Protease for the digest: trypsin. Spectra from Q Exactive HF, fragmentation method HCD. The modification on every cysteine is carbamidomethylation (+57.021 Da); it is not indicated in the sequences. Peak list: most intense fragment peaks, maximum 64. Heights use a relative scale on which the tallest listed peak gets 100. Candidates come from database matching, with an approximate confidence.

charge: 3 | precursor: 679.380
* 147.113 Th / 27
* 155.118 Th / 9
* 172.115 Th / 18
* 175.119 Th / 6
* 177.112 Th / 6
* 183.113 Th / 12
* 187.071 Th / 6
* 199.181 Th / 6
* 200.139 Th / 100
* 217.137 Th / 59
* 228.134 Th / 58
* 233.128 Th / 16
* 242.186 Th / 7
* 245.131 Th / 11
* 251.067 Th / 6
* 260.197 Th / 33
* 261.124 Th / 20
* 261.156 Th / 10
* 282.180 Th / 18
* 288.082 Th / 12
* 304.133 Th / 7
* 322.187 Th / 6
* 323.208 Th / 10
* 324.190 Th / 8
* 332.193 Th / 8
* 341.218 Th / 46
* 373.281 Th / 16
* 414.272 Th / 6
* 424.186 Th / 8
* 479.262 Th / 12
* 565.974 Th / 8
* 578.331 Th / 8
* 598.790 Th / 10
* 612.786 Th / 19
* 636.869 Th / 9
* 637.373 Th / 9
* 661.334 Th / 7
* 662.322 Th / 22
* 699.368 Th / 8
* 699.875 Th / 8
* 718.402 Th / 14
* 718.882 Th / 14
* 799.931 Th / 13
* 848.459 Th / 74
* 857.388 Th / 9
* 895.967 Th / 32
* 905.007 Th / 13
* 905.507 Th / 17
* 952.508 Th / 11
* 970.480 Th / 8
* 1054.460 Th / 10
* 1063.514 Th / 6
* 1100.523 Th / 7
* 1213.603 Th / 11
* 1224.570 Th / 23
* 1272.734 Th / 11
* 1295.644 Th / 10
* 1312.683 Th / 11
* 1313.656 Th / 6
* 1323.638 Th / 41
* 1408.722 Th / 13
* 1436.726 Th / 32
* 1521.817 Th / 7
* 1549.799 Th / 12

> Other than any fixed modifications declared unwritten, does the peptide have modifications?
No, there is none to report.

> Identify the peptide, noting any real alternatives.
NLLPYYPFRDDGLVILK
P(correct): 99%
Runners-up: none

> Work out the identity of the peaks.
y1 147.113
y2 260.197
y3 373.281
y11 1272.734
y11^2 636.869
y12^2 718.402
y13^2 799.931
y14^2 848.459
y14^3 565.974
y15^2 905.007
b2 228.134
b3 341.218
y2-H2O 242.186
b3-H2O 323.208
b3-NH3 324.190
a2 200.139
int. PY-CO 233.128
int. PY 261.124
int. DDG 288.082
int. PYY 424.186
y11^2 isotope 637.373
y15^2 isotope 905.507